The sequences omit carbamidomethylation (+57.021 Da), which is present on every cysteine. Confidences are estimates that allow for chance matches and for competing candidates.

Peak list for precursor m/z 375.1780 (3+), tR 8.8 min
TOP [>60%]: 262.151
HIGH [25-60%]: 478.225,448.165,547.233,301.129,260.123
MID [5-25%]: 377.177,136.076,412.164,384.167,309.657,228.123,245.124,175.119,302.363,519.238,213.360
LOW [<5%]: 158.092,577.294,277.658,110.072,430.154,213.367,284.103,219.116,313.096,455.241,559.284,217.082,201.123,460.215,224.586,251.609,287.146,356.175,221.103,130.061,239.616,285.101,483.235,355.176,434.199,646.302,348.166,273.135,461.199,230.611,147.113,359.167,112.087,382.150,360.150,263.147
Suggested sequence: YHM(+15.99)VVTDSR (confidence 0.99)
Molecular formula: C47H74N14O16S
Error: -0.6 ppm
Explained intensity: 78%
Backbone bonds with an ion: 7 of 8
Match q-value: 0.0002
Source protein: Small ribosomal subunit protein bS16 (rpsP, Q5ZYH3)
Species: Legionella pneumophila
Neutral mass: 1122.512 Da
Fragment matches:
- 110.072: immonium H
- 112.087: immonium R-NH3
- 136.076: immonium Y
- 158.092: y1-NH3
- 175.119: y1
- 201.123: internal-VT
- 217.082: internal-TD
- 224.586: b3²⁺
- 230.611: y4-H2O²⁺
- 239.616: y4²⁺
- 245.124: y2-NH3
- 262.151: y2
- 273.135: a2
- 285.101: internal-HM(+15.99)
- 301.129: b2
- 359.167: y3-H2O
- 360.150: y3-NH3
- 377.177: y3
- 384.167: b3-CH4SO
- 430.154: b3-H2O
- 448.165: b3
- 460.215: y4-H2O
- 461.199: y4-NH3
- 478.225: y4
- 483.235: b4-CH4SO
- 519.238: a4
- 547.233: b4
- 559.284: y5-H2O
- 577.294: y5
- 646.302: b5

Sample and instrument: Taxonomy: Legionella pneumophila. The peptides come from proteins digested with trypsin. Mass spectrometer: Q Exactive. Fragmentation method: HCD.